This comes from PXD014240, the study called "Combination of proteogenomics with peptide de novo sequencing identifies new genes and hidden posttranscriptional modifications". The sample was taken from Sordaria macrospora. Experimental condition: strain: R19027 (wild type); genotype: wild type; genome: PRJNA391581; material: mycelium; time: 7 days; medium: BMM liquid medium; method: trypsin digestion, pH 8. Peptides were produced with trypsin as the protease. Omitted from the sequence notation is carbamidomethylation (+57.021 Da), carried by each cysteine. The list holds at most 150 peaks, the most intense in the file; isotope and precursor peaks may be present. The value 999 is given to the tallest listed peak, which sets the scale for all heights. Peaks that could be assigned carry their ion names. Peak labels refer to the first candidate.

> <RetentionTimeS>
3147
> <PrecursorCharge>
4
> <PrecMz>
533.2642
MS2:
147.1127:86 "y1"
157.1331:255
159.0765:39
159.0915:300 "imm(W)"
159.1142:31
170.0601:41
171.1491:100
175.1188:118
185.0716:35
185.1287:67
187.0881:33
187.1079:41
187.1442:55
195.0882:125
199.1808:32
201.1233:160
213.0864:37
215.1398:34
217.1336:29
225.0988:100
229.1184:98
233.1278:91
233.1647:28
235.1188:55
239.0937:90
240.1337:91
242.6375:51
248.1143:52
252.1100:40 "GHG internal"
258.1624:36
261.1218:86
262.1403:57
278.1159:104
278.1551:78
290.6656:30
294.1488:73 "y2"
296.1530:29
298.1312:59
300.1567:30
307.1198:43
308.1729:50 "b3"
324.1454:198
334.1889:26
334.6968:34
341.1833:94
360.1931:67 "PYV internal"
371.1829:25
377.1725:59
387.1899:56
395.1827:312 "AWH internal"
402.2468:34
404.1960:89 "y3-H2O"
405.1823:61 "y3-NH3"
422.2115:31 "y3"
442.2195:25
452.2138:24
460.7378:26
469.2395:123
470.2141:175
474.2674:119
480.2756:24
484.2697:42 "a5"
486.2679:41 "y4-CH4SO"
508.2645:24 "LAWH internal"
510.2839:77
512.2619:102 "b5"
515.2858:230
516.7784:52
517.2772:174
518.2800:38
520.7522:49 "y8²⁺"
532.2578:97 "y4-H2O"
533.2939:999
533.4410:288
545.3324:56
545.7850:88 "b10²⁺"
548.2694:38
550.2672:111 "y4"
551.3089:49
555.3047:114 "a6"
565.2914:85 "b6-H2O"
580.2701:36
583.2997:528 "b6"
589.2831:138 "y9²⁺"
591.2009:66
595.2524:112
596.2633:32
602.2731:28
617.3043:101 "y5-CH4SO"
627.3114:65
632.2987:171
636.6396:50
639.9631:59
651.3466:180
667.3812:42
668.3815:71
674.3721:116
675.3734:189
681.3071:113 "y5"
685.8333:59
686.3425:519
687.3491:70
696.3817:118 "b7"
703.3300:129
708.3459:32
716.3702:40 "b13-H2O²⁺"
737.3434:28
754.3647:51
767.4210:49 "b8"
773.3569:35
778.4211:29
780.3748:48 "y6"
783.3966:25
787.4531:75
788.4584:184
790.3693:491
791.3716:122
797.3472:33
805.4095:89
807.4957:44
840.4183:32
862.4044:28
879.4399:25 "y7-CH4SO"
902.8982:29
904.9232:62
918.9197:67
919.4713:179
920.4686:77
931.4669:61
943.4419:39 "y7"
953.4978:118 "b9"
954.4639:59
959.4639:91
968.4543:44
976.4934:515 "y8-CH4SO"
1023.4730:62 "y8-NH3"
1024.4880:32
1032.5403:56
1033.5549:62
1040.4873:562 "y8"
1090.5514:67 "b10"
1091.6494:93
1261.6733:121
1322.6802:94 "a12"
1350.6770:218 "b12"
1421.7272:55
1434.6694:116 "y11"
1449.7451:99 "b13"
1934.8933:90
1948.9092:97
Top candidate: IGHGFALAWHPYVMQQM[+15.9949]K
Certainty: firm, 99%
Next best: none
PTMs: oxidation on M17 | Molecular formula: C99H144N26O23S2 | Precursor mass error: -2.9 ppm | Share of listed intensity explained: 33% | Cleavages seen: 14 of 17 | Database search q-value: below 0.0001 | Precursor neutral mass: 2129.028 Da | Order taken from the database: I1-H3, G4-F5
Apparently also in the isolation window: GGYLEGLIDK, 2+, precursor 532.79. Ions: y2 (262.14); b3 (278.12); y5 (545.33); y6 (674.37); y7 (787.45)